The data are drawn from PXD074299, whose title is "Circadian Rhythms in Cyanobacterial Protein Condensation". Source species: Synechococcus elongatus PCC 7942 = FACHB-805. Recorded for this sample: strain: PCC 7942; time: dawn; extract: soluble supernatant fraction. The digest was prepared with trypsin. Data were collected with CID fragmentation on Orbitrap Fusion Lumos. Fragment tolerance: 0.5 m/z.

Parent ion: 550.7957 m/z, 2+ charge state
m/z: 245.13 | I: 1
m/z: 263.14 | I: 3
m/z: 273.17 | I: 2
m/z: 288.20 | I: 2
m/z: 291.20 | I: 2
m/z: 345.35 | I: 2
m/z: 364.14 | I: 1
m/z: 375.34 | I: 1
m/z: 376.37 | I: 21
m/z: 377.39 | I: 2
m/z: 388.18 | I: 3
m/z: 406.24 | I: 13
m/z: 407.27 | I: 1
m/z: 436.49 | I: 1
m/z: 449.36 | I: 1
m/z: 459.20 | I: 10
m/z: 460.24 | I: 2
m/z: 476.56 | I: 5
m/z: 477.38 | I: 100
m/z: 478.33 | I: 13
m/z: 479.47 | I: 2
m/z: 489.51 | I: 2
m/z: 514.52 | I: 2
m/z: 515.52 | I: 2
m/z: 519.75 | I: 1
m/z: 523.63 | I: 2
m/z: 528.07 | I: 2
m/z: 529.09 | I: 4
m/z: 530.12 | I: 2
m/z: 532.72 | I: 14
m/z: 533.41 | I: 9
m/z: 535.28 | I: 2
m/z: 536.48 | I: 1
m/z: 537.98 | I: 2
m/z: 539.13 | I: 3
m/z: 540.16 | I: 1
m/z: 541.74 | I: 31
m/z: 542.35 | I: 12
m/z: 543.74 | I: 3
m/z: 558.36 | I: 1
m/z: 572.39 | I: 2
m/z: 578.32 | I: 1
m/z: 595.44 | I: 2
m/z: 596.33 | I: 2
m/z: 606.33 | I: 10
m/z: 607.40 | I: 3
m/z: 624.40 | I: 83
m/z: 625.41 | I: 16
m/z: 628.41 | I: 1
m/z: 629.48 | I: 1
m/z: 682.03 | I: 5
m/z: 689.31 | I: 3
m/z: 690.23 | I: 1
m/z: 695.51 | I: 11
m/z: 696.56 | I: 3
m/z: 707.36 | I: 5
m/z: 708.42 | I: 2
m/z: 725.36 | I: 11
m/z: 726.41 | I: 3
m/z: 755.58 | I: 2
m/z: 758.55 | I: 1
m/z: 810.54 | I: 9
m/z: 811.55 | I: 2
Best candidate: [Acetyl]-TFDAFTK[TMT6plex] 99%
Molecular formula: C49[13C]4H78N9[15N]O15 | Monoisotopic mass: 1099.5753 Da | Intensity explained: 74% | Bond coverage: 4 of 6 | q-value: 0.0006 | Measured neutral mass: 1099.577 Da | Order not fixed by the main ion series: T1-F2, A4-F5
Peak assignments: y1 = 376.37 | y2 = 477.38 | y4 = 695.51 | y5 = 810.54 | b3 = 406.24 | b6 = 725.36 | b2-H2O = 273.17 | b3-H2O = 388.18 | b4-H2O = 459.20 | b5-H2O = 606.33 | b6-H2O = 707.36 | a2 = 263.14 | a5 = 596.33 | y3 or b5 = 624.40 | parent-H2O++ = 541.74 | y1 isotope = 377.39 | b3 isotope = 407.27 | b4-H2O isotope = 460.24 | y2 isotope = 478.33 | y4 isotope = 696.56 | b6-H2O isotope = 708.42 | b6 isotope = 726.41 | y5 isotope = 811.55